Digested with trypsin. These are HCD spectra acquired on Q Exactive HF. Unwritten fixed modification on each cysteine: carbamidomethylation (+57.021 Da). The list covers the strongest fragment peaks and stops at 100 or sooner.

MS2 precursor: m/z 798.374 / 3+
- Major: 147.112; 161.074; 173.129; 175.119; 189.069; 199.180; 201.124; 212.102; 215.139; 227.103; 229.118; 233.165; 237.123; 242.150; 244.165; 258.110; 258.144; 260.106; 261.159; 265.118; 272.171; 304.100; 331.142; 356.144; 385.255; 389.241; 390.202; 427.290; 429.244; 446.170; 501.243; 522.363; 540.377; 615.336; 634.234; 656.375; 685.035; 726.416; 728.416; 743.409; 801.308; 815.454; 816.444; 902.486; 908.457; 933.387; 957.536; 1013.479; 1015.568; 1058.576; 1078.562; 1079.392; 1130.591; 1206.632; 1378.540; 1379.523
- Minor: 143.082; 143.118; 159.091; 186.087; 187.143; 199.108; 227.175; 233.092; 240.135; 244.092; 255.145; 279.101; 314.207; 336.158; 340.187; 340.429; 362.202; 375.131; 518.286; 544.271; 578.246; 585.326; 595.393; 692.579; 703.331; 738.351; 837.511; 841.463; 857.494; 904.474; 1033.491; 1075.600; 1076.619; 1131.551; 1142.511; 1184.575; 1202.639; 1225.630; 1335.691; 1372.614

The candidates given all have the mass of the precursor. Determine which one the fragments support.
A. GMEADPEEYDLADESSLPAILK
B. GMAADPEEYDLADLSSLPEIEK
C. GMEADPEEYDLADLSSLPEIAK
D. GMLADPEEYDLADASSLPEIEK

Option B.

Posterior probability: 0.99
Peak labels: 147.112 (y1+); 161.074 (a2+); 189.069 (b2+); 258.110 (internal-AAD); 258.144 (y2-H2O+); 260.106 (b3+); 331.142 (b4+); 340.187 (internal-LPE); 356.144 (internal-PEE); 389.241 (y3+); 446.170 (b5+); 518.286 (y4+); 615.336 (y5+); 634.234 (internal-PEEYD); 728.416 (y6+); 801.308 (b8+); 815.454 (y7+); 902.486 (y8+); 1015.568 (y9+); 1079.392 (b10+); 1130.591 (y10+); 1378.540 (b13+)